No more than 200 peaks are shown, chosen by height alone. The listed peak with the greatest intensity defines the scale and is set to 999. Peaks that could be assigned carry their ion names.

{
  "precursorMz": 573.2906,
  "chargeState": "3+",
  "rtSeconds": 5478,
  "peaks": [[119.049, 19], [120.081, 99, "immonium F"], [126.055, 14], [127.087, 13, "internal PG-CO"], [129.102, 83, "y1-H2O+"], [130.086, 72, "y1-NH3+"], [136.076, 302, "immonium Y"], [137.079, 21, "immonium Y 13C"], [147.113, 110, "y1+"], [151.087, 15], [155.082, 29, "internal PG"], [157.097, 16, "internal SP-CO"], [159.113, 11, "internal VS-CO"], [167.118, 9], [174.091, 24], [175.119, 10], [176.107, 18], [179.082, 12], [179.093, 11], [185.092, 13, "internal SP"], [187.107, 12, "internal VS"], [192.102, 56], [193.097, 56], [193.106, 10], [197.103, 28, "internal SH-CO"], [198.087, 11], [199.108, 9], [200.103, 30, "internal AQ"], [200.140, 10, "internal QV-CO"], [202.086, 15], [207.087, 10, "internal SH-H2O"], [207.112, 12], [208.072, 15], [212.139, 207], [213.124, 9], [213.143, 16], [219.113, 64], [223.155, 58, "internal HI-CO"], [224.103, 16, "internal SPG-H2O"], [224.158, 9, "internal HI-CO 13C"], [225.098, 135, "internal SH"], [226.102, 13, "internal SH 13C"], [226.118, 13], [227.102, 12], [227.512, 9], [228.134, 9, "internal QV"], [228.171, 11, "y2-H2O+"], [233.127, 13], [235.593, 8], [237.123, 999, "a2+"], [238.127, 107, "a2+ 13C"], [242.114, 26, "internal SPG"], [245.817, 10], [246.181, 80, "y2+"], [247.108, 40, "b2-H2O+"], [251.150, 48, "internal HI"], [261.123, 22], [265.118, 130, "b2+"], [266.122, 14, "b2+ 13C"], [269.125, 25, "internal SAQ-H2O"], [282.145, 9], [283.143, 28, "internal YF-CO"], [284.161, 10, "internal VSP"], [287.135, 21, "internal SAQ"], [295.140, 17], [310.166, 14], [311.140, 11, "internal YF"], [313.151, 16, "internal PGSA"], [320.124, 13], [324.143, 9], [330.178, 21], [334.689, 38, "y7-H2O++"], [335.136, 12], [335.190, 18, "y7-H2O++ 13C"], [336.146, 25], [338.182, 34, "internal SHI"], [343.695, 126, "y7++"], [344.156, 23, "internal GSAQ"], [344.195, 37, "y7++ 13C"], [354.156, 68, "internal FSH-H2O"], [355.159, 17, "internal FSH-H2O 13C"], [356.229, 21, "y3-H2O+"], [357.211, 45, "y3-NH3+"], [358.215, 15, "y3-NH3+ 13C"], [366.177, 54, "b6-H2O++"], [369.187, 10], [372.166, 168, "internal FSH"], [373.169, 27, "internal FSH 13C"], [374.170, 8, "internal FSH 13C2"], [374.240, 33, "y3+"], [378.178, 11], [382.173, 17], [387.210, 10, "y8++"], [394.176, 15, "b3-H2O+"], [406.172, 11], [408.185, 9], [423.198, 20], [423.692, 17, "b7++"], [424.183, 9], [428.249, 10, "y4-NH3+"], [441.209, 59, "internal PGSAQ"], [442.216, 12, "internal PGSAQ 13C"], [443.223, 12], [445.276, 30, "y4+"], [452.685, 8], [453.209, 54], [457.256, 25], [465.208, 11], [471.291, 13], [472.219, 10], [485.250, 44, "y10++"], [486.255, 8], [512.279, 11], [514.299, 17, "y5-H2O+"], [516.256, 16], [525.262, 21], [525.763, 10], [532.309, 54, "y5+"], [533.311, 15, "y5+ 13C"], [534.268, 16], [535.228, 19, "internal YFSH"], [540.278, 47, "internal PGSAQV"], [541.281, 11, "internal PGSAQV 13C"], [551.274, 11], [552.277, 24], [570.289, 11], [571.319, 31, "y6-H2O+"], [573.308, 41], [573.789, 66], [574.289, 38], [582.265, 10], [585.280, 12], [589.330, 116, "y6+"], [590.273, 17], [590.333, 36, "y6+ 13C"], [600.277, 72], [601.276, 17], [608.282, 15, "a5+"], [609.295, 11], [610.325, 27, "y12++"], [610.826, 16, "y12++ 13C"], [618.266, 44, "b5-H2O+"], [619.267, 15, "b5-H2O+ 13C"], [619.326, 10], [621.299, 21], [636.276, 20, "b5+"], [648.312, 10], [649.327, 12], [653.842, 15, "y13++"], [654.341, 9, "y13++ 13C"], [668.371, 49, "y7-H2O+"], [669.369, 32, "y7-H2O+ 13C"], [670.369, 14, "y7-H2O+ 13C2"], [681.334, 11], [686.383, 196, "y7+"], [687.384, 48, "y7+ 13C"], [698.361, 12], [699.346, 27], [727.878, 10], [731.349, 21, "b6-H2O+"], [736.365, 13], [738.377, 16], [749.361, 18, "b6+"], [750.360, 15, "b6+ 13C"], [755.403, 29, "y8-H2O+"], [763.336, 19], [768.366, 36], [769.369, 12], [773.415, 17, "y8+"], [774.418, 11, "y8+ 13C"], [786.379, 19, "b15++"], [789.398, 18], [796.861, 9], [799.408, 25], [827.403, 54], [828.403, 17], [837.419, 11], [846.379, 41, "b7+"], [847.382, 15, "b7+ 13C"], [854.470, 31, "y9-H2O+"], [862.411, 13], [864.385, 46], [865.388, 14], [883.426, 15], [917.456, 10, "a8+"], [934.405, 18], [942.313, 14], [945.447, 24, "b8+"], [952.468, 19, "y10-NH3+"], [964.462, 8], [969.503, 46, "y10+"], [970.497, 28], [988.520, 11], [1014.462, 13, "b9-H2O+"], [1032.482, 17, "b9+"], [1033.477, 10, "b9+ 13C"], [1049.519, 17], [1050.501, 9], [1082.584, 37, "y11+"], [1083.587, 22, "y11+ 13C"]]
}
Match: TYFSHID[Dehydrated]VSPGSAQVK
Estimated confidence: tentative
Alternatives: TYFSHIDVS[Dehydrated]PGSAQVK (doubtful)
Localization is not certain.

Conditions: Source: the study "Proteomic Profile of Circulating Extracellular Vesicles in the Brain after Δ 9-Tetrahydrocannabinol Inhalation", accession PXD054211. Origin (species): Rattus norvegicus. Proteins were subjected to digestion with trypsin. MS used: Q Exactive HF-X.